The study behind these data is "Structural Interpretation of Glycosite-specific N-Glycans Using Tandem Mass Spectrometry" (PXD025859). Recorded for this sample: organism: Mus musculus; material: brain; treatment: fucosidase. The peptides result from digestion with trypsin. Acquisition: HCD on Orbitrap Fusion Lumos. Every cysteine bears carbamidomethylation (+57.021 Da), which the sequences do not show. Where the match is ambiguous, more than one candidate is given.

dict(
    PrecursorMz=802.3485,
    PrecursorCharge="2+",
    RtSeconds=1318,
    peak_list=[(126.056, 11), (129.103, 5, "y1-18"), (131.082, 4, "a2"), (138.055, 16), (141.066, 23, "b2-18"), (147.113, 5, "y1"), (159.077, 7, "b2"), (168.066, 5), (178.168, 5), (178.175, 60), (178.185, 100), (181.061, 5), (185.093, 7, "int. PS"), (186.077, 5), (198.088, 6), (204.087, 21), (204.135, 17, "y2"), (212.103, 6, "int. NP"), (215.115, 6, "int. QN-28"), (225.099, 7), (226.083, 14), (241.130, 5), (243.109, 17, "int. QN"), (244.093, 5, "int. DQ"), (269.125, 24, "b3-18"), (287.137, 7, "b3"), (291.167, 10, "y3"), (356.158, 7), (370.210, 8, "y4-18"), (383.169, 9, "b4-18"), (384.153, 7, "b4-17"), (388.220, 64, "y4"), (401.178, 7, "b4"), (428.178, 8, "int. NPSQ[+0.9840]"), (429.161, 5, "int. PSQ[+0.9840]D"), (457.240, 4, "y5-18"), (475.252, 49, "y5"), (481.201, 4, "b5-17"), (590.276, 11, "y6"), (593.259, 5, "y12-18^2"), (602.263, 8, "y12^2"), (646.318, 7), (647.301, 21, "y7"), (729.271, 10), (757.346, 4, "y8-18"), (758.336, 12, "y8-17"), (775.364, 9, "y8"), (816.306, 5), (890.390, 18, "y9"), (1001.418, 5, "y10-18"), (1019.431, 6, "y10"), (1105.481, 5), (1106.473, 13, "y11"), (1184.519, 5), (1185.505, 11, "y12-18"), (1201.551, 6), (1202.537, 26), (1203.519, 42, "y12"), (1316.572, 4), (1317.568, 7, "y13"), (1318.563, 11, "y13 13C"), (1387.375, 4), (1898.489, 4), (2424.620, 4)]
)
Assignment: GTQNPSQ[+0.9840]DQGN[+0.9840]SPSGK
Confidence: near certain
PTMs: deamidation on Q7 and deamidation on N11
Chemical formula: C62H98N20O30
Calculated monoisotopic mass: 1602.6758 Da
Precursor error: +4.2 ppm
Share of listed intensity explained: 59%
Bond coverage: 14 of 15
Observed mass: 1602.682 Da